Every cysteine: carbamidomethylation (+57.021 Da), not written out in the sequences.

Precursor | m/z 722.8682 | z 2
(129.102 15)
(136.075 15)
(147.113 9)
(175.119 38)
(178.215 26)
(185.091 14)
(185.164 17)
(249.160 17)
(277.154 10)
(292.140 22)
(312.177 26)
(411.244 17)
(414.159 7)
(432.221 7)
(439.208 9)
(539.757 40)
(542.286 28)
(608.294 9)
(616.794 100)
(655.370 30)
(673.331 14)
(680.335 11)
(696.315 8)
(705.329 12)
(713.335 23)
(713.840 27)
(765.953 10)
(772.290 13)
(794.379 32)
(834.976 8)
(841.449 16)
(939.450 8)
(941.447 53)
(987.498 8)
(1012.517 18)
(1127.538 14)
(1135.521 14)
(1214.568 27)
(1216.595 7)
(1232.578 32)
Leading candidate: VLPGHFNTFGAER (confidence 0.99)
Modified residues: none | Formula: C66H97N19O18 | Monoisotopic mass: 1443.7259 Da | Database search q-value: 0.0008 | Protein: Acyl-coenzyme A thioesterase MBLAC2 (MBLAC2, Q68D91) | Location: 227-239 | Taxon: Homo sapiens | Measured neutral mass: 1443.722 Da
Labelled peaks:
175.119: y1
432.221: y4
680.335: y6
794.379: y7
941.447: y8
539.757: y9(2+)
1135.521: y10
1232.578: y11
616.794: y11(2+)
673.331: y12(2+)
1214.568: y11-18
185.164: a2
292.140: PGH internal
439.208: PGHF internal
Likely also present: QTSDGNWLMVHR [z=2] - y2 312.177, y3 411.244, y4 542.286, y5 655.370, y6 841.449, y8 1012.517, y9 1127.538

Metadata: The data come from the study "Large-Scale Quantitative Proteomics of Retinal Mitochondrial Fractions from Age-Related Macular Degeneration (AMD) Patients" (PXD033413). Source species: Homo sapiens. Sample conditions: material: retinal pigment epithelium, organelle-enriched fraction; clinical group: no AMD (Minnesota Grading System stage 1). The digesting enzyme was trypsin. Note that the instrument was Orbitrap Fusion Lumos.